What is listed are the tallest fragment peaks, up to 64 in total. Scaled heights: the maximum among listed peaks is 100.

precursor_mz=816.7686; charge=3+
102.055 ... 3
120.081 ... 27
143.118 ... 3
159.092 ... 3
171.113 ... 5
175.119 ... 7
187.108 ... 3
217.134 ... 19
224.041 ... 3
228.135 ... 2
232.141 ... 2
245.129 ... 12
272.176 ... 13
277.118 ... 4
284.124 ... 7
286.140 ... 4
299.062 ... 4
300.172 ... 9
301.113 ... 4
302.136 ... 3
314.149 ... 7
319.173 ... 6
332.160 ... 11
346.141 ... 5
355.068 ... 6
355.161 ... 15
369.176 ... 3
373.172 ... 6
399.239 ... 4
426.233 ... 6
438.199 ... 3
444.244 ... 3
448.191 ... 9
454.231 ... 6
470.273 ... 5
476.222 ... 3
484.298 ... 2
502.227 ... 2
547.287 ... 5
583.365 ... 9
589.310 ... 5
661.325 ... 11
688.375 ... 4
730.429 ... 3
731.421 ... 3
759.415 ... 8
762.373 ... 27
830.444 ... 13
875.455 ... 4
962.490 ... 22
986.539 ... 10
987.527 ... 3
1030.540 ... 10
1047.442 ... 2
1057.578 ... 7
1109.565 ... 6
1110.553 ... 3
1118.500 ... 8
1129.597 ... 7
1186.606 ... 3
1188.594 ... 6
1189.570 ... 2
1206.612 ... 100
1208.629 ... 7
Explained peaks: 102.055 is imm. E, 120.081 is imm. F, 143.118 is int. VA-CO, 159.092 is imm. W, 171.113 is int. VA, 175.119 is y1, 217.134 is int. PF-CO, 232.141 is y2, 245.129 is int. PF, 272.176 is a2, 300.172 is b2, 301.113 is int. GQD, 314.149 is int. PFS-H2O, 319.173 is y3, 332.160 is int. PFS, 373.172 is y7-NH3++, 399.239 is b3, 470.273 is b4, 547.287 is y5, 583.365 is b5, 661.325 is y6, 730.429 is b6, 762.373 is y7, 875.455 is y8, 962.490 is y9, 1030.540 is b9, 1109.565 is y10, 1129.597 is b10, 1188.594 is y11-H2O, 1189.570 is y11-NH3, 1206.612 is y11
Possible peptides:
1) WIVALFGQDVIPFSITNVESGR, confident, 99%
Monoisotopic mass: 2447.2849 Da | Error: -0.4 ppm | Cleavages seen: 17 of 21 | Protein: Glycine--tRNA ligase beta subunit (glyS, P54381) | Residues: 162-183 | Taxon: Bacillus subtilis

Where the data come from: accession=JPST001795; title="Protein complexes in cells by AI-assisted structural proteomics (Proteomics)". The biological source of the sample is Bacillus subtilis subsp. subtilis str. 168. Conditions of this sample: strain: 168. The digest was prepared with trypsin. Instrument | Q Exactive.